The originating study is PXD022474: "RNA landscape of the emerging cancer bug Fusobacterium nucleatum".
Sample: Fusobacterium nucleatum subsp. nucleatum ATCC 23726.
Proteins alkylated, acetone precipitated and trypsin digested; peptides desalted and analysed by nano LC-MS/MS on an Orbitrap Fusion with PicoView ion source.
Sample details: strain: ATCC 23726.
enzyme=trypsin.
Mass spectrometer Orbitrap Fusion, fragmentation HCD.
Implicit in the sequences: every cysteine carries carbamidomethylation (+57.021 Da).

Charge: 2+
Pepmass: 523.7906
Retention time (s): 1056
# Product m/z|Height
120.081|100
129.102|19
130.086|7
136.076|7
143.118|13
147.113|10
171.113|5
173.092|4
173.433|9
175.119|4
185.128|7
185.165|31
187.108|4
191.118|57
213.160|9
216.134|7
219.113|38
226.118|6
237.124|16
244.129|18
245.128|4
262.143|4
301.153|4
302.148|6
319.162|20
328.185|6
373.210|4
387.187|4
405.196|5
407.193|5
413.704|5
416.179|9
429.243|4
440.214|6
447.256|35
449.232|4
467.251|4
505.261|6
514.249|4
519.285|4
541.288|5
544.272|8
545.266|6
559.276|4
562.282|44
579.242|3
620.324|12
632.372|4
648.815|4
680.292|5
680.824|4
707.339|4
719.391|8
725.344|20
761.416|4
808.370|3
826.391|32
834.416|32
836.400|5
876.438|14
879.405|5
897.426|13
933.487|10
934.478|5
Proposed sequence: IVDVSKEEK
Assignment confidence: 0.99
Molecular formula: C45H79N11O17; Theoretical neutral mass: 1045.5655 Da; Precursor error: +1.1 ppm; Taxon: Fusobacterium nucleatum; Measured neutral mass: 1045.567 Da; Order not fixed by the main ion series: S5-K6
Ion assignments: 129.102 = y1-H2O; 130.086 = y1-NH3; 147.113 = y1; 185.165 = a2; 213.160 = b2; 302.148 = y5-NH3²⁺; 328.185 = b3; 387.187 = y3-H2O; 405.196 = y3; 467.251 = y8²⁺; 620.324 = y5; 719.391 = y6; 834.416 = y7; 933.487 = y8